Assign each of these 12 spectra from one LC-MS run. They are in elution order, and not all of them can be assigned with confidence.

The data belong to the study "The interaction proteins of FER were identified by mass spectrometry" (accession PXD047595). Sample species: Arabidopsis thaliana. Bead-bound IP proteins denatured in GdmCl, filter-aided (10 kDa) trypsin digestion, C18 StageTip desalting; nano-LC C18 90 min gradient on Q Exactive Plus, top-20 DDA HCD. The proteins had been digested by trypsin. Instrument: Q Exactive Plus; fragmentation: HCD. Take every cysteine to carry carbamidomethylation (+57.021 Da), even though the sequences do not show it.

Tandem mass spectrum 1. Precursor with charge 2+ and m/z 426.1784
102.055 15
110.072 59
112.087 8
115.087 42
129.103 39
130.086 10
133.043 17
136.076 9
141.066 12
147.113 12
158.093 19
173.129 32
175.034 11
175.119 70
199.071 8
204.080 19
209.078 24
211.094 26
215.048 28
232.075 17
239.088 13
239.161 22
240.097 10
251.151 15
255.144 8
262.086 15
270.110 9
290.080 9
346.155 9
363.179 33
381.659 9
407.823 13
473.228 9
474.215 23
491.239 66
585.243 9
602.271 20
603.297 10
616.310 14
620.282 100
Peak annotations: 175.119 y1, 363.179 y3, 491.239 y4, 620.282 y5, 232.075 b2, 158.093 y1-17, 346.155 y3-17, 473.228 y4-18, 474.215 y4-17, 602.271 y5-18, 381.659 y6-18^2, 204.080 a2, 262.086 internal CE-28, 290.080 internal CE, 102.055 imm. E, 112.087 imm. R-17, 133.043 imm. C(cam)
Interpretation: ACEQGMR
Estimated confidence: firm
Also possible: none
PTMs: only the fixed ones | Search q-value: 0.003 | Residues whose order the peaks leave open: A1-C2, G5-M6

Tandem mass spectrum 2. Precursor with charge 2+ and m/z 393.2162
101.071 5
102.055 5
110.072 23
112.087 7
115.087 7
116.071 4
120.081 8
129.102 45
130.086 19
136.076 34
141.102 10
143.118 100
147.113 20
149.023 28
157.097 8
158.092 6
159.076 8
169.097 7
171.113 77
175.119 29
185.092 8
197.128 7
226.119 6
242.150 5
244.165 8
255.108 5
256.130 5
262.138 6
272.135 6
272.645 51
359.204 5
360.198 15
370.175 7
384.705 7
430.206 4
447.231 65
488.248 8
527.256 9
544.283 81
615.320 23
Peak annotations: 175.119 y1, 360.198 y3, 447.231 y4, 544.283 y5, 272.645 y5^2, 615.320 y6, 171.113 b2, 242.150 b3, 158.092 y1-17, 272.135 y2-17, 430.206 y4-17, 527.256 y5-17, 143.118 a2, 384.705 p-17^2, 141.102 internal AP-28, 157.097 internal PS-28, 159.076 internal SA, 169.097 internal AP, 185.092 internal PS, 256.130 internal APS, 112.087 imm. R-17
Interpretation: GLAPSANR
Estimated confidence: firm
Also possible: none
PTMs: none | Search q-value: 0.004 | Residues whose order the peaks leave open: G1-L2, A6-N7

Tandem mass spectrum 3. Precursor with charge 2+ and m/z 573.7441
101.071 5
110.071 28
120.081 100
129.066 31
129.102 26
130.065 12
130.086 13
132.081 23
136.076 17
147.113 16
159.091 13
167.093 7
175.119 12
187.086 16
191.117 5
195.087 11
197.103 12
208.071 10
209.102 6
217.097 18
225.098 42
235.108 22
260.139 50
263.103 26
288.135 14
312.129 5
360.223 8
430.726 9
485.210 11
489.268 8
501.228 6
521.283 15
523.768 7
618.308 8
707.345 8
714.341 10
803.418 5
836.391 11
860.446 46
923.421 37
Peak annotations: 485.210 y5, 263.103 b2, 235.108 a2, 101.071 imm. Q, 110.071 imm. H, 120.081 imm. F
Interpretation: FDAEQAHGANS
Estimated confidence: tentative
Also possible: none

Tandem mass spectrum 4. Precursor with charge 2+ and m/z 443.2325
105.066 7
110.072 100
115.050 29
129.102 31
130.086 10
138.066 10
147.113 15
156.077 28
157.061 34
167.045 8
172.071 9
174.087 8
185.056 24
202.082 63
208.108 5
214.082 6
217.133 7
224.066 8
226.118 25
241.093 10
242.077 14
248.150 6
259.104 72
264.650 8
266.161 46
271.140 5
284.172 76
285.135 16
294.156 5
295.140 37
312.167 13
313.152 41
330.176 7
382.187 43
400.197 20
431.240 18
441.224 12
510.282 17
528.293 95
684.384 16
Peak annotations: 147.113 y1, 284.172 y2, 431.240 y3, 528.293 y4, 264.650 y4^2, 684.384 y6, 202.082 b2, 259.104 b3, 129.102 y1-18, 130.086 y1-17, 266.161 y2-18, 510.282 y4-18, 185.056 b2-17, 241.093 b3-18, 242.077 b3-17, 174.087 a2, 172.071 internal NG, 271.140 internal NGV, 285.135 internal FH, 382.187 internal PFH, 110.072 imm. H
Interpretation: SNGVPFHK
Estimated confidence: firm
Also possible: none
PTMs: none | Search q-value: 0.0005 | Residues whose order the peaks leave open: S1-N2

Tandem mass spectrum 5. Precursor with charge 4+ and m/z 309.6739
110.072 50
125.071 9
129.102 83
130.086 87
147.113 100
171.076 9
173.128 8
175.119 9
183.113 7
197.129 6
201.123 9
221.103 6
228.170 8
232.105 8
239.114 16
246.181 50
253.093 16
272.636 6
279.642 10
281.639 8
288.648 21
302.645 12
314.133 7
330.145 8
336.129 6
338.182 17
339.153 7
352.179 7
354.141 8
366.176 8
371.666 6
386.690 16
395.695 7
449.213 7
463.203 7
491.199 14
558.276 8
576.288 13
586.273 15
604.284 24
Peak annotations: 147.113 y1, 246.181 y2, 173.128 y3^2, 366.176 b3, 604.284 b5, 302.645 b5^2, 352.179 b6^2, 395.695 b7^2, 129.102 y1-18, 130.086 y1-17, 228.170 y2-18, 449.213 b4-18, 586.273 b5-18, 386.690 b7-18^2, 201.123 a2, 338.182 a3, 576.288 a5, 221.103 internal HT-18, 239.114 internal HT, 253.093 internal DH, 336.129 internal DHT-18, 354.141 internal DHT, 491.199 internal DHTH, 110.072 imm. H
Interpretation: LDHTHVSTVVK
Estimated confidence: firm
Also possible: none
PTMs: none | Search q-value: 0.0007 | Residues whose order the peaks leave open: L1-H3, T4-H5

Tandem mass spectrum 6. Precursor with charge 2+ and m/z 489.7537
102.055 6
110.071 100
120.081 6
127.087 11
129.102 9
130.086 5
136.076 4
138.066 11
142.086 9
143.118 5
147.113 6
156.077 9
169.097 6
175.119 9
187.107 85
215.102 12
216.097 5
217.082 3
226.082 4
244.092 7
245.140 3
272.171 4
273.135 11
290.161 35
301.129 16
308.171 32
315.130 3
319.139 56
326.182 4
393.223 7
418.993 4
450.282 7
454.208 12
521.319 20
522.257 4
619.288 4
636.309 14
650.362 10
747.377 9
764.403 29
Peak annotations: 147.113 y1, 450.282 y3, 521.319 y4, 650.362 y5, 764.403 y6, 215.102 b2, 129.102 y1-18, 130.086 y1-17, 747.377 y6-17, 187.107 a2, 315.130 internal NEA, 102.055 imm. E, 120.081 imm. F
Interpretation: DVNEAFRK
Estimated confidence: firm
Also possible: none
PTMs: none | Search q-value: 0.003 | Residues whose order the peaks leave open: D1-V2, F6-R7

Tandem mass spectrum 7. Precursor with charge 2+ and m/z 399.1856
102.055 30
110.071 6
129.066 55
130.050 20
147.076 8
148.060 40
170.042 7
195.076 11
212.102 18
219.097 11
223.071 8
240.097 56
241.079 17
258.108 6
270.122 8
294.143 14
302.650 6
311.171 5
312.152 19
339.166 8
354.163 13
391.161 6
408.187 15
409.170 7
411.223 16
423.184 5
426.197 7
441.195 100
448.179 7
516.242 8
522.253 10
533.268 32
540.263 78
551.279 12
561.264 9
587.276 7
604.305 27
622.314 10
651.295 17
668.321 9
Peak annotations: 354.163 y3, 441.195 y4, 540.263 y5, 668.321 y6, 258.108 b2, 423.184 y4-18, 522.253 y5-18, 651.295 y6-17, 240.097 b2-18, 241.079 b2-17, 339.166 b3-18, 426.197 b4-18, 102.055 a1
Interpretation: EQVSTSF
Estimated confidence: good
Also possible: none
PTMs: none | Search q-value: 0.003 | Residues whose order the peaks leave open: T5-F7

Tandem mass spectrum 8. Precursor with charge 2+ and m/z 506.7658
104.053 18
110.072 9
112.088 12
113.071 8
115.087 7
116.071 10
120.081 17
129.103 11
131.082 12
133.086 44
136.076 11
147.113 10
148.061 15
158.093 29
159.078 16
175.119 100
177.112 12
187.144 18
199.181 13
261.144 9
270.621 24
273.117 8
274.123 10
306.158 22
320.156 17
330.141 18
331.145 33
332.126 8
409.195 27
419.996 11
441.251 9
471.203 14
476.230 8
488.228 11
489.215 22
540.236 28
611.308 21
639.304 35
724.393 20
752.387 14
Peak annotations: 148.061 y1, 261.144 y2, 409.195 b3, 540.236 b4, 270.621 b4^2, 639.304 b5, 320.156 b5^2, 752.387 b6, 611.308 a5, 724.393 a6, 104.053 imm. M, 110.072 imm. H, 112.088 imm. R-17
Interpretation: RDHMVLLE
Estimated confidence: firm
Also possible: none
PTMs: none | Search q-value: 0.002 | Residues whose order the peaks leave open: R1-H3

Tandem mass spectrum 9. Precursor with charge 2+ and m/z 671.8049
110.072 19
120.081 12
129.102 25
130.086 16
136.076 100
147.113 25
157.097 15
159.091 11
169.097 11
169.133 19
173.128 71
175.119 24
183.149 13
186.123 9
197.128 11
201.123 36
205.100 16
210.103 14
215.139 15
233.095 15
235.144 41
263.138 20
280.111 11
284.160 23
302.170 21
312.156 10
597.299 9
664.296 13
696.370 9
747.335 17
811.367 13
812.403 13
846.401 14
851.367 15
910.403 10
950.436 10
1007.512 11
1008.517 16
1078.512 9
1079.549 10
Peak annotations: 147.113 y1, 664.296 y6, 910.403 y8, 201.123 b2, 302.170 b3, 851.367 b8, 129.102 y1-18, 130.086 y1-17, 747.335 y7-64, 846.401 y8-64, 284.160 b3-18, 173.128 a2
Interpretation: SLTMVM[Oxidation]GDDMVK
Estimated confidence: firm
Also possible: none
PTMs: oxidation on M6 | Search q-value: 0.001 | Residues whose order the peaks leave open: S1-L2, V5-M6, G7-D8, D9-V11

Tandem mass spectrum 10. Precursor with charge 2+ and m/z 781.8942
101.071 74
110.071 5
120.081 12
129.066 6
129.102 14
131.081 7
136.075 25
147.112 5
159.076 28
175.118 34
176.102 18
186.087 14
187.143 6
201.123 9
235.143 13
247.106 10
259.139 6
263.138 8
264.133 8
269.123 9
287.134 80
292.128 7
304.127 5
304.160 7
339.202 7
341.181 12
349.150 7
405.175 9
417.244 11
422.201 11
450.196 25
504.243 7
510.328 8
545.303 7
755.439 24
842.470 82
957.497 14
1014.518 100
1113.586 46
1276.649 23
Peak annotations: 175.118 y1, 304.160 y2, 417.244 y3, 545.303 y4, 755.439 y6, 842.470 y7, 957.497 y8, 1014.518 y9, 1113.586 y10, 1276.649 y11, 159.076 b2, 287.134 b3, 450.196 b4, 269.123 b3-18, 131.081 a2, 259.139 a3, 422.201 a4, 186.087 internal GQ, 235.143 internal YV-28, 263.138 internal YV, 264.133 internal QY-28, 292.128 internal QY, 339.202 internal PLQ, 349.150 internal GQY, 101.071 imm. Q, 136.075 imm. Y
Interpretation: TGQYVGDSPLQLER
Estimated confidence: firm
Also possible: none
PTMs: none | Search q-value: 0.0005 | Residues whose order the peaks leave open: T1-G2, P9-L10

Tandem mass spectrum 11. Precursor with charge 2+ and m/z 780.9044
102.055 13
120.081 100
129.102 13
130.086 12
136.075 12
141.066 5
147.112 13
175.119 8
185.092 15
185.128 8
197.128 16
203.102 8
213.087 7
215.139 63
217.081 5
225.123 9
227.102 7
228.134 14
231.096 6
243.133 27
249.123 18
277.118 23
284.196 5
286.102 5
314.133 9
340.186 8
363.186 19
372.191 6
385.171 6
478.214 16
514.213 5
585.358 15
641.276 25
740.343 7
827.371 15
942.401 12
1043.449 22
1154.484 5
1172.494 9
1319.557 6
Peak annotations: 147.112 y1, 585.358 y5, 203.102 b2, 129.102 y1-18, 130.086 y1-17, 185.092 b2-18, 314.133 b3-18, 385.171 b4-18, 514.213 b5-18, 102.055 imm. E
Interpretation: TTEAETTELPEIVK
Estimated confidence: tentative
Also possible: none

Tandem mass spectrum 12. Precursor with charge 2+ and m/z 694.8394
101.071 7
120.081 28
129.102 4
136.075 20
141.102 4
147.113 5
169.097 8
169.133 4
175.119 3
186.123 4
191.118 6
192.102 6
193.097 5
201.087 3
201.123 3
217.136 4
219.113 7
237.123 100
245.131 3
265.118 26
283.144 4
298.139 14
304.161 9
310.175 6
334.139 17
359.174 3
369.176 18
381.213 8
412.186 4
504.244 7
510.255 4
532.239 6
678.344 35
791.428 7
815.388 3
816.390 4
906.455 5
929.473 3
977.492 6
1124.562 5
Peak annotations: 147.113 y1, 310.175 y2, 381.213 y3, 510.255 y4, 678.344 y6, 791.428 y7, 906.455 y8, 977.492 y9, 1124.562 y10, 265.118 b2, 412.186 b3, 129.102 y1-18, 237.123 a2, 141.102 internal PA-28, 169.097 internal PA, 191.118 internal FA-28, 201.087 internal AE, 219.113 internal FA, 298.139 internal PAE, 334.139 internal FAD, 369.176 internal PAEA, 532.239 internal PAEAY, 120.081 imm. F, 136.075 imm. Y
Interpretation: TYFADIPAEAYK
Estimated confidence: firm
Also possible: none
PTMs: none | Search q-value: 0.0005 | Residues whose order the peaks leave open: T1-Y2, P7-A8